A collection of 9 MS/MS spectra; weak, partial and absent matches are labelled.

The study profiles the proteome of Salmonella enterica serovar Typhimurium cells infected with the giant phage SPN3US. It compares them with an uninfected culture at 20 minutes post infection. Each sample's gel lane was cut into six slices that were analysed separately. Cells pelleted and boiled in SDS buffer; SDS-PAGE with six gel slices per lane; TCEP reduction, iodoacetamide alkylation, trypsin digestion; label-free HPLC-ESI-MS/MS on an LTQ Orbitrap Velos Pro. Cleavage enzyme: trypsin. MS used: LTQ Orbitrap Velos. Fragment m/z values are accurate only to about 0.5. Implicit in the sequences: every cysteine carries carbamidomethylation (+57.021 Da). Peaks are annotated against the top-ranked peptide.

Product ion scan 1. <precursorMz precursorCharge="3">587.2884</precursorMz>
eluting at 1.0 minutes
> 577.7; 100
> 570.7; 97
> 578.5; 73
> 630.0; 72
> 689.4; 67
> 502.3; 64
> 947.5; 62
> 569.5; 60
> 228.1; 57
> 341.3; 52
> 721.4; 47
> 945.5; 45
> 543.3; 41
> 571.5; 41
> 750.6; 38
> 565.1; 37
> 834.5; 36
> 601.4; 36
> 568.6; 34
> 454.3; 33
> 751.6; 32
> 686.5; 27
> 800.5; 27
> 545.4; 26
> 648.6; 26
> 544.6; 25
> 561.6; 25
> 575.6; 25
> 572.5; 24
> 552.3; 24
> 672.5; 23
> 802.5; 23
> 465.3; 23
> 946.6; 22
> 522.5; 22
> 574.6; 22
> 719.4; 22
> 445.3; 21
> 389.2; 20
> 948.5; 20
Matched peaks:
389.2 → y3 +E(+14.02)AR
502.3 → y4 +I
601.4 → y5 +V
672.5 → y6 +A
800.5 → y7 +Q
543.3 → y10++ +NVA
648.6 → y12++ +PN
465.3 → b4
445.3 → b8++
544.6 → b10++ +AQ
630.0 → b12++ +AV
686.5 → b13++ +I
228.1 → y2-H2O
Proposed peptides: {"YDDAPNNVAQAVIE(+14.02)AR": "speculative"}

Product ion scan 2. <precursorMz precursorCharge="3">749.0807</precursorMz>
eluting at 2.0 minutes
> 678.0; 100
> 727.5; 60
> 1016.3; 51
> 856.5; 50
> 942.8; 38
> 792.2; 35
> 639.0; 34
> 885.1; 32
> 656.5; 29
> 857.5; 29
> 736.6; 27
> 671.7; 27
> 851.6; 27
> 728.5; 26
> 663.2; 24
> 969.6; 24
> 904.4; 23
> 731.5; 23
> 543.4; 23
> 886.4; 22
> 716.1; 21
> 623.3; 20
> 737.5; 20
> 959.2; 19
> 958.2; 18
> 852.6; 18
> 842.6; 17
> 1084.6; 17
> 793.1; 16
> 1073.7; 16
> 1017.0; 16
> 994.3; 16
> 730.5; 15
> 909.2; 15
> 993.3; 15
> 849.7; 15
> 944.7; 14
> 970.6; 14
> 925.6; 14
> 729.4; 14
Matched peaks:
543.4 → y5
656.5 → y6 +L
727.5 → y7 +A
856.5 → y8 +E
969.6 → y9 +L
1084.6 → y10 +N(+0.98)
792.2 → y14++
849.7 → y15++ +D
885.1 → y16++ +A
942.8 → y17++ +D
1016.3 → y18++ +F
678.0 → y18+++
1073.7 → y19++ +D
904.4 → b8
639.0 → b11++ +KEN(+0.98)
958.2 → b17++
728.5 → y7 iso1
857.5 → y8 iso1
970.6 → y9 iso1
Proposed peptides: {"VDFDADKLKEN(+0.98)LEALLVALK": "good"}
Chemical formula: C102H169N23O33
Mass error: -2.2 ppm

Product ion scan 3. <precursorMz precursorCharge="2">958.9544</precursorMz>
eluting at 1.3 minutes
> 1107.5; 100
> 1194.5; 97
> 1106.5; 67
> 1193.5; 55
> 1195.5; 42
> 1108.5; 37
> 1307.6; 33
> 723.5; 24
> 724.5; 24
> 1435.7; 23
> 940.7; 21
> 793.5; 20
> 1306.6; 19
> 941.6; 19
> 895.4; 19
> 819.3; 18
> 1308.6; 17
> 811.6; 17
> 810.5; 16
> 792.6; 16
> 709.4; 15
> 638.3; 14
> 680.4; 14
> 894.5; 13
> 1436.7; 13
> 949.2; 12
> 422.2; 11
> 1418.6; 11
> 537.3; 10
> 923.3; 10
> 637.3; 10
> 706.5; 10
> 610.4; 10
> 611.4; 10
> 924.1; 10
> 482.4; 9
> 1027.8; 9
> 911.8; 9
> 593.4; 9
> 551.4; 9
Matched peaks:
422.2 → y3 +SCR
537.3 → y4 +N(+0.98)
638.3 → y5 +T
709.4 → y6 +A
895.4 → y7 +W
1107.5 → y9 +PD
1194.5 → y10 +S
1307.6 → y11 +L
1435.7 → y12 +Q
482.4 → b5
610.4 → b6 +Q
723.5 → b7 +L
810.5 → b8 +S
1418.6 → y12-NH3
593.4 → b6-NH3
706.5 → b7-NH3
792.6 → b8-H2O
793.5 → b8-NH3
1108.5 → y9 iso1
1195.5 → y10 iso1
1308.6 → y11 iso1
1436.7 → y12 iso1
Proposed peptides: {"APSLLQLSPDWATN(+0.98)SCR": "firm"}
Chemical formula: C82H129N23O28S
Mass error: -8.1 ppm

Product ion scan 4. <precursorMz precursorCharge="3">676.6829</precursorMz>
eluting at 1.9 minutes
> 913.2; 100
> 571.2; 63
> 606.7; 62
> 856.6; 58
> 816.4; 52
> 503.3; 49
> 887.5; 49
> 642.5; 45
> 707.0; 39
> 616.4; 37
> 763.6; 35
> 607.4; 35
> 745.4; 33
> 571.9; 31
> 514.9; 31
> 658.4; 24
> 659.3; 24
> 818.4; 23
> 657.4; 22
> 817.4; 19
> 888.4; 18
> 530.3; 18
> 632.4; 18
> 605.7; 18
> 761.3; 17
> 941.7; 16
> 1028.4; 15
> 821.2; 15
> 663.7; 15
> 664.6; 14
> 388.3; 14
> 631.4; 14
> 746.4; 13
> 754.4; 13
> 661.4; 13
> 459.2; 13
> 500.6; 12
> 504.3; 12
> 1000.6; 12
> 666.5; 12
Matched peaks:
388.3 → y4
503.3 → y5 +D
616.4 → y6 +L
745.4 → y7 +E
816.4 → y8 +A
887.5 → y9 +A
1000.6 → y10 +L
605.7 → y12++ +PL
459.2 → b4
530.3 → b5 +A
761.3 → b7 +CA
818.4 → b8 +G
1028.4 → b10 +PL
514.9 → b10++
571.2 → b11++ +L
606.7 → b12++ +A
642.5 → b13++ +A
707.0 → b14++ +E
763.6 → b15++ +L
821.2 → b16++ +D
856.6 → b17++ +A
913.2 → b18++ +L
941.7 → b19++ +G
754.4 → b15-H2O++
504.3 → y5 iso1
746.4 → y7 iso1
817.4 → y8 iso1
888.4 → y9 iso1
Proposed peptides: {"(+26.02)-FADVACAGPLLAAELDALGK": "fair"}

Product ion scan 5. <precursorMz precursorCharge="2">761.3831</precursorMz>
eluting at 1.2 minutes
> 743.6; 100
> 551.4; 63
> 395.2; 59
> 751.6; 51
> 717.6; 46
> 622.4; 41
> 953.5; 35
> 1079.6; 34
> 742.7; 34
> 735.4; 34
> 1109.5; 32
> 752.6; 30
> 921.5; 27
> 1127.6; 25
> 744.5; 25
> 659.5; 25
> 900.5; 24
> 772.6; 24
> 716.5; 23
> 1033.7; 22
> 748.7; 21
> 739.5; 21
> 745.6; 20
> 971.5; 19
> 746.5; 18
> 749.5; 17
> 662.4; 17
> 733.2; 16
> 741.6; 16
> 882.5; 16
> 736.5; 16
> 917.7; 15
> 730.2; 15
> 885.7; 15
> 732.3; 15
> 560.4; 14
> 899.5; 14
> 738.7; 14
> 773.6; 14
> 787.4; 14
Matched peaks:
395.2 → y3 +GYR
551.4 → y5 +GV
622.4 → y6 +A
735.4 → y7 +I
921.5 → y8 +W
1079.6 → y10 +GT
787.4 → b7
900.5 → b8 +I
971.5 → b9 +A
1127.6 → b11 +GV
882.5 → b8-H2O
953.5 → b9-H2O
736.5 → y7 iso1
Proposed peptides: {"(+42.01)-SVDVGTWIAGVGYR": "speculative"}

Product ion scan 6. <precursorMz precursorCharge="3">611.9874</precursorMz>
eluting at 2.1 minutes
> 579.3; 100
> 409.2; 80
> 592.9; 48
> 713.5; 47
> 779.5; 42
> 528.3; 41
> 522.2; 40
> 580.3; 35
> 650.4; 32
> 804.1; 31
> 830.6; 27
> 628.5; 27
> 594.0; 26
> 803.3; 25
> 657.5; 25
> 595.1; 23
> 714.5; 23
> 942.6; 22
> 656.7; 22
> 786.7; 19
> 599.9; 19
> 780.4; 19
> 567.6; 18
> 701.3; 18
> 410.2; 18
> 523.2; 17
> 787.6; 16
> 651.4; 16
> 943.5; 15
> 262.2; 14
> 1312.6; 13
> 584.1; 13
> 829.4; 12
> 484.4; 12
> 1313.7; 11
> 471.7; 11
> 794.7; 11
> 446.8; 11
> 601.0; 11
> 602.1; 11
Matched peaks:
262.2 → y2 +SR
409.2 → y3 +F
522.2 → y4 +L
579.3 → y5 +G
650.4 → y6 +A
779.5 → y7 +E
446.8 → y8++ +L
567.6 → y10++ +QI
803.3 → y14++
701.3 → b6
829.4 → b7 +Q
471.7 → b8++ +I
528.3 → b9++ +L
592.9 → b10++ +E
628.5 → b11++ +A
1312.6 → b12 +G
656.7 → b12++
713.5 → b13++ +L
786.7 → b14++ +F
830.6 → b15++ +S
410.2 → y3 iso1
523.2 → y4 iso1
580.3 → y5 iso1
651.4 → y6 iso1
780.4 → y7 iso1
1313.7 → b12 iso1
Proposed peptides: {"DLSE(+14.02)ELQILEAGLFSR": "tentative", "DLSEE(+14.02)LQILEAGLFSR": "tentative"}
The doubt is over which residue is modified.

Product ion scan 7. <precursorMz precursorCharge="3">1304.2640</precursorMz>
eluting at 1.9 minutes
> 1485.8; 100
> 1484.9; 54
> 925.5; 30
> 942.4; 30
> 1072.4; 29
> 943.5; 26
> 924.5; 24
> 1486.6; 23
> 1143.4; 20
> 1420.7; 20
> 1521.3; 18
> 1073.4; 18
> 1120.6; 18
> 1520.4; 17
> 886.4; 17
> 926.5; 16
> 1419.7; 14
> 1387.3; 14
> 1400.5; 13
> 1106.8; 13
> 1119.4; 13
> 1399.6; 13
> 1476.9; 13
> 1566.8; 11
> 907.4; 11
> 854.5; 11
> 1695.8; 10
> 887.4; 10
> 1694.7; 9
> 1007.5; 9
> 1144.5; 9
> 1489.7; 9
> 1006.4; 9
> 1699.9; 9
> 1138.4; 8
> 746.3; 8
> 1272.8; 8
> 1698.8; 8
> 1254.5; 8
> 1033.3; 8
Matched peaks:
886.4 → y8
1072.4 → y10 +GE
1143.4 → y11 +A
1399.6 → y13 +QQ
1033.3 → y18++
1106.8 → y19++ +F
1484.9 → y26++
1520.4 → y27++ +A
942.4 → b9
1698.8 → b16
1419.7 → b25++
1254.5 → y12-NH3
854.5 → b8-NH3
924.5 → b9-H2O
925.5 → b9-NH3
1120.6 → b11-H2O
887.4 → y8 iso1
926.5 → b9-NH3 iso1
1073.4 → y10 iso1
1144.5 → y11 iso1
1400.5 → y13 iso1
1699.9 → b16 iso1
Proposed peptides: {"GTFPQLNLAPVNFDALFM(+15.99)NYLQQQAGEGTEEHQDA with an M+1 precursor": "speculative", "GTFPQLNLAPVNFDALFM(+15.99)NYLQQQAGEGTEEHQ(+0.98)DA": "speculative", "GTFPQLNLAPVNFDALFM(+15.99)NYLQQQ(+0.98)AGEGTEEHQDA": "speculative", "GTFPQLNLAPVNFDALFM(+15.99)N(+0.98)YLQQQAGEGTEEHQDA": "speculative"}

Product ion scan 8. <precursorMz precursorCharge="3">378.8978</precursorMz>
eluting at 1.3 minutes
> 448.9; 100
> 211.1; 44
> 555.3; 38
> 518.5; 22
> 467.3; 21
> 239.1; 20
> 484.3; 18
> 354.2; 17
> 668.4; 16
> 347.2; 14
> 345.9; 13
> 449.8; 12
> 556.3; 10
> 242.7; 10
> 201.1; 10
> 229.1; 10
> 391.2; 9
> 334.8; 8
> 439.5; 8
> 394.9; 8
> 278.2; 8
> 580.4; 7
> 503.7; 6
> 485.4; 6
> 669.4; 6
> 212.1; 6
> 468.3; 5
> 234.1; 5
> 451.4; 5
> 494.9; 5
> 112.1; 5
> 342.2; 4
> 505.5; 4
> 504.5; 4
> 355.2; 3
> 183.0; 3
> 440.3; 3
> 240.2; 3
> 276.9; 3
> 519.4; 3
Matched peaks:
234.1 → y2 +SK
347.2 → y3 +I
484.3 → y4 +H
242.7 → y4++
555.3 → y5 +A
278.2 → y5++
668.4 → y6 +I
334.8 → y6++
391.2 → y7++ +L
448.9 → y8++ +D
505.5 → y9++ +L
239.1 → b2 +(+26.02)-VL
354.2 → b3 +D
467.3 → b4 +L
580.4 → b5 +I
394.9 → b7++ +AH
451.4 → b8++ +I
494.9 → b9++ +S
211.1 → a2
355.2 → b3 iso1
468.3 → b4 iso1
485.4 → y4 iso1
556.3 → y5 iso1
669.4 → y6 iso1
Proposed peptides: {"(+26.02)-VLDLIAHISK": "fair"}

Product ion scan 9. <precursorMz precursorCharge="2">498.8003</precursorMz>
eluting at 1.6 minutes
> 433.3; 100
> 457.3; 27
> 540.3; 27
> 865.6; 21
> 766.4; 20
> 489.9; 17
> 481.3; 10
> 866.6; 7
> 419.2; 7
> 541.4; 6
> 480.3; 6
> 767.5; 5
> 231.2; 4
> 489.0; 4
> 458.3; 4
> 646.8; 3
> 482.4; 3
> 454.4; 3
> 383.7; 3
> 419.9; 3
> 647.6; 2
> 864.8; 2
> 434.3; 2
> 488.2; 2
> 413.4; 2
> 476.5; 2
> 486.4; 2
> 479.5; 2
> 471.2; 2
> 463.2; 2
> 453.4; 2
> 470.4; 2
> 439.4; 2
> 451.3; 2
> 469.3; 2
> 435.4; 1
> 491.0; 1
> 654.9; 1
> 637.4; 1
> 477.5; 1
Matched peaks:
231.2 → y2 +VL
457.3 → y4 +PE
469.3 → b4
540.3 → b5 +A
637.4 → b6 +P
766.4 → b7 +E
865.6 → b8 +V
489.9 → parent-H2O++
458.3 → y4 iso1
541.4 → b5 iso1
767.5 → b7 iso1
866.6 → b8 iso1
Proposed peptides: {"(+42.01)-IISLAPEVL": "good"}
Chemical formula: C47H81N9O14
Mass error: -4.3 ppm